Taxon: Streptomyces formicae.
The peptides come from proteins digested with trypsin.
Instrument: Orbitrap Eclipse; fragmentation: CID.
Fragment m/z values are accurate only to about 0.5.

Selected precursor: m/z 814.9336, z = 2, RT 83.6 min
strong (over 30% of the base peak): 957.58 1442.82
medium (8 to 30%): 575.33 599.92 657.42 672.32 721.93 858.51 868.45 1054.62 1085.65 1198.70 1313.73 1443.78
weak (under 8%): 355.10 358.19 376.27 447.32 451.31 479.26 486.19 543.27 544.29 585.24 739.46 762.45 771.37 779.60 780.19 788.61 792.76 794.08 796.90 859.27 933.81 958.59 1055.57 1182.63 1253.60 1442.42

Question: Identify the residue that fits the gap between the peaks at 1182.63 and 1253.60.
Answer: The gap amounts to 70.97; the matching residue is alanine (A) at residue mass 71.04.

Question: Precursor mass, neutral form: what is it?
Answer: From (m/z − 1.00728) × 2 we get 1627.853 Da.

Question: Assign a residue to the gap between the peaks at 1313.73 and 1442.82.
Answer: Subtraction gives 129.09, which matches the residue mass of glutamate (E) (129.04).

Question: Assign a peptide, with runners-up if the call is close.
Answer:
* (+304.21)-AAGAPWVQLDEPA (secure, 99%)

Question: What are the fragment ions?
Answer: b1 = 376.27, b2 = 447.32, b3-H2O = 486.19, y5 = 544.29, b4 = 575.33, y6 or b5 = 672.32, y7 = 771.37, b6 = 858.51, y8 or b7 = 957.58, y9 = 1054.62, y9 13C = 1055.57, b8 = 1085.65, y11 = 1182.63, b9 = 1198.70, y12 = 1253.60, b10 = 1313.73, b11 = 1442.82, b11 13C = 1443.78